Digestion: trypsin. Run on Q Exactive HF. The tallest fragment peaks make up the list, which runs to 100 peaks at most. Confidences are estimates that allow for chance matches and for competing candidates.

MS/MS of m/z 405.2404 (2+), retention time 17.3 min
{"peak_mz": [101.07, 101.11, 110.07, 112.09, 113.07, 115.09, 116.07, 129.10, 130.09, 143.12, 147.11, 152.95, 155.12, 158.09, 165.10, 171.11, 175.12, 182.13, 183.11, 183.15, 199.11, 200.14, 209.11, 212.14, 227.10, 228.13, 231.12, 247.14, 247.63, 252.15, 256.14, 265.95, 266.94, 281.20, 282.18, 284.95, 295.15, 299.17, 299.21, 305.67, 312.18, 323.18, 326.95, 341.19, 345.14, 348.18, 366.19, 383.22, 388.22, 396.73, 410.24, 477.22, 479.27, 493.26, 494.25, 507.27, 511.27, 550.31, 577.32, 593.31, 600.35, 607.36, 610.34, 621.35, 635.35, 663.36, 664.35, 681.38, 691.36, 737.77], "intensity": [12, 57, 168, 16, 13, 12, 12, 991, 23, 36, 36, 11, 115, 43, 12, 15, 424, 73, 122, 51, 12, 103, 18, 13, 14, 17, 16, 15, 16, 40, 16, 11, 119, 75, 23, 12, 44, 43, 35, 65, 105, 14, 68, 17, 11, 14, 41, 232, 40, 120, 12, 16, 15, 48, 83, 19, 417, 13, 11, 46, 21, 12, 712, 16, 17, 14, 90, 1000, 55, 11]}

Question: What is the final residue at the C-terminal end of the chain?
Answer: R, that is, arginine.

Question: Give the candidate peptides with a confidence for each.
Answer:
1. KAVQAHR [very high]

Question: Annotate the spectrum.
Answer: 101.07 imm. Q; 101.11 a1; 110.07 imm. H; 112.09 imm. R-NH3; 143.12 internal-AV-CO; 158.09 y1-NH3; 171.11 internal-AV; 175.12 y1; 182.13 b2-H2O; 183.11 b2-NH3; 200.14 b2; 209.11 internal-AH; 228.13 internal-VQ; 247.63 y4-NH3²⁺; 256.14 y4²⁺; 281.20 b3-H2O; 282.18 b3-NH3; 295.15 y2-NH3; 299.17 internal-AVQ; 299.21 b3; 305.67 y5²⁺; 312.18 y2; 341.19 y6²⁺; 366.19 y3-NH3; 383.22 y3; 396.73 precursor-NH3²⁺; 410.24 b4-NH3; 493.26 y4-H2O; 494.25 y4-NH3; 511.27 y4; 593.31 y5-NH3; 610.34 y5; 664.35 y6-NH3; 681.38 y6